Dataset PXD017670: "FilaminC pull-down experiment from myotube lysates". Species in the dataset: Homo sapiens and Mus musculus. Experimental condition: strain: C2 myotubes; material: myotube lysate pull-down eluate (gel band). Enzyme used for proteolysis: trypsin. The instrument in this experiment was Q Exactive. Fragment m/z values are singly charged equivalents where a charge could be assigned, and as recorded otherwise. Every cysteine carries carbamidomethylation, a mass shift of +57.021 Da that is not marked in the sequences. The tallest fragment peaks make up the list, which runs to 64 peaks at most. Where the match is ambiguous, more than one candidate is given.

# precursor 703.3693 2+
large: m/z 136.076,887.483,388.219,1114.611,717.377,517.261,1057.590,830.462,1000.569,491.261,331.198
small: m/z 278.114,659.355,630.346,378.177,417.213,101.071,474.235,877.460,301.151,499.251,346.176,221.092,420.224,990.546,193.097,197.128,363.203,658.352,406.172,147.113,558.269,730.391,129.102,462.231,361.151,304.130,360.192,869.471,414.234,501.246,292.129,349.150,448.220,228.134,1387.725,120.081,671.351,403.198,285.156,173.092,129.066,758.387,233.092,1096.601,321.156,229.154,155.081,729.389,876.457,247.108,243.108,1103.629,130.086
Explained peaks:
147.113	y1 +K
331.198	y3 +PS
388.219	y4 +G
517.261	y5 +E
630.346	y6 +I
717.377	y7 +S
830.462	y8 +L
887.483	y9 +G
1000.569	y10 +L
1057.590	y11 +G
1114.611	y12 +G
129.066	b2 +AG
292.129	b3 +Y
349.150	b4 +G
406.172	b5 +G
129.102	y1-H2O
130.086	y1-NH3
499.251	y5-H2O
869.471	y9-H2O
1096.601	y12-H2O
501.246	b6-H2O
558.269	b7-H2O
671.351	b8-H2O
758.387	b9-H2O
101.071	a2
321.156	a4
378.177	a5
155.081	int(GP)
193.097	int(GY-CO)
221.092	int(GY)
228.134	int(GGL)
278.114	int(GYG)
285.156	int(GGLG)
136.076	Y immonium
Call: AGYGGLGLSIEGPSK, 0.99
Theoretical neutral mass: 1404.7249 Da; Precursor mass error: -0.6 ppm; Share of listed intensity explained: 76%; Bond coverage: 12 of 14